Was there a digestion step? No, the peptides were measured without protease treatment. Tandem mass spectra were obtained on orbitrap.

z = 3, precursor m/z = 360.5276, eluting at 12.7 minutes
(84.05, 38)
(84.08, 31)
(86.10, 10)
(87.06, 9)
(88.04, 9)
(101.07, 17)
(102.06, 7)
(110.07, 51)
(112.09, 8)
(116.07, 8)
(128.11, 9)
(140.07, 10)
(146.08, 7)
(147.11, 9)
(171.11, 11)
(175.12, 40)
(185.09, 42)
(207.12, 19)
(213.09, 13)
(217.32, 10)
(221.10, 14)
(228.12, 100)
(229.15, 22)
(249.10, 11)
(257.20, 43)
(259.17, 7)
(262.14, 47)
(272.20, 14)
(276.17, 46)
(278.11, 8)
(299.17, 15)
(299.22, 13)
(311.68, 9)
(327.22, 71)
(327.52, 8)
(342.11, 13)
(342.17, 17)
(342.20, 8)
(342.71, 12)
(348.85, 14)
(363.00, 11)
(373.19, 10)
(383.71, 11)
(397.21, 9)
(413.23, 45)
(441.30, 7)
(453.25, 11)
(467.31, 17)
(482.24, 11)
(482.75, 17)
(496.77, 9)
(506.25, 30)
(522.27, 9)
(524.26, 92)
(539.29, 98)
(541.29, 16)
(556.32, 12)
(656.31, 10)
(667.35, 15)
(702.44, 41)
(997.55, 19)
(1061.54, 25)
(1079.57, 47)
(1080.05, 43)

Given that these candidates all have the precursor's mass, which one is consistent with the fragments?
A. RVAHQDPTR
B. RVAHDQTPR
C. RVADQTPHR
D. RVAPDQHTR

D. Count of matched b and y ions: 3 for A, 2 for B, 2 for C and 9 for D.

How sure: 0.99
Explained peaks:
539.29 b5
524.26 y4-NH3
327.22 b3
110.07 imm. H
262.14 y4-H2O 2+
1079.57 parent
276.17 y2
413.23 y3
175.12 y1
84.05 imm. Q-NH3
207.12 y3 2+
101.07 imm. Q
541.29 y4
667.35 b6
299.22 a3
656.31 y5
88.04 imm. D
522.27 b5-NH3
112.09 imm. R-NH3